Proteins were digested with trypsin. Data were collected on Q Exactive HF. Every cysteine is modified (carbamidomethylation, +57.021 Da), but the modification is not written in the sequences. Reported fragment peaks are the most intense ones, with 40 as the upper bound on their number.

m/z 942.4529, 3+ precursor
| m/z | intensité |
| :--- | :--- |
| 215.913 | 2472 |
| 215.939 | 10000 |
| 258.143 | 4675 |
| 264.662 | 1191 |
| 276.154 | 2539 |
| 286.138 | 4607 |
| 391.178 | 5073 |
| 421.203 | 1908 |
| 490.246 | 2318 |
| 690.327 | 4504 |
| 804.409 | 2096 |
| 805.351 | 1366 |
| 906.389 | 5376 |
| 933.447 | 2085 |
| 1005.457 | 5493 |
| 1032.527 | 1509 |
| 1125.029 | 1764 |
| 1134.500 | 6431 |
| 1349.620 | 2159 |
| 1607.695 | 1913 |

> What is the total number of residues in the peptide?
Number of residues: 25.

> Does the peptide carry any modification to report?
None.

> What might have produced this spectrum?
LGDYKNLEVSVEESKEVTDAEVDEK - 99%

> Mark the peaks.
258.143: a3
276.154: y2
286.138: b3
391.178: y3
490.246: y4
690.327: y6
804.409: b7
805.351: y7
906.389: y8
933.447: b8
1005.457: y9
1032.527: b9
1125.029: y20²⁺
1134.500: y10
1349.620: y12
1607.695: y14

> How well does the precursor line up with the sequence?
theoretical_mz=942.4573; error=-4.7 ppm.

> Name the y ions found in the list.
y2, y3, y4, y6, y7, y8, y9, y10, y12, y14 and y20.